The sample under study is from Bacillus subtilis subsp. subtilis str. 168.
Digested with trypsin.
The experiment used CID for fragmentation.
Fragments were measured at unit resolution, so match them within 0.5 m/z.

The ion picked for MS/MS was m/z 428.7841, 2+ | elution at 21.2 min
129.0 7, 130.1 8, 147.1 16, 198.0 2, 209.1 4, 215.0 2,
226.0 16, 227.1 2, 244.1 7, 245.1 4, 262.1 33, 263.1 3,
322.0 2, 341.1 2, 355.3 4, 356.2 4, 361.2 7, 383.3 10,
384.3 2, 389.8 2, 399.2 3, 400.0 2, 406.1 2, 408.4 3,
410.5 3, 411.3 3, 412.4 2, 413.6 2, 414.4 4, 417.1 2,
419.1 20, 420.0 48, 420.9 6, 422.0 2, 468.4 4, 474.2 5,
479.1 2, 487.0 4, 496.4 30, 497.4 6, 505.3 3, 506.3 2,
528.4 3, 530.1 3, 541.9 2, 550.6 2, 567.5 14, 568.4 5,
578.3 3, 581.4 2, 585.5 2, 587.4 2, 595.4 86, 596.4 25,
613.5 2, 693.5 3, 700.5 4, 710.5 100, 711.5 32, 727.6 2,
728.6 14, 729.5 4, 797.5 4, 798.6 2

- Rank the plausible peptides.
  - RLILVDK: 98%

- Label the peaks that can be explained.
  130.1 y1-NH3; 147.1 y1; 244.1 y2-H2O; 262.1 y2; 355.3 a3; 361.2 y3; 383.3 b3; 384.3 b3 13C; 420.0 p-H2O++; 468.4 a4; 474.2 y4; 496.4 b4; 497.4 b4 13C; 567.5 a5; 578.3 b5-NH3; 587.4 y5; 595.4 b5; 596.4 b5 13C; 693.5 b6-NH3; 700.5 y6; 710.5 b6; 711.5 b6 13C

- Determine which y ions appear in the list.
  y1, y2, y3, y4, y5 and y6.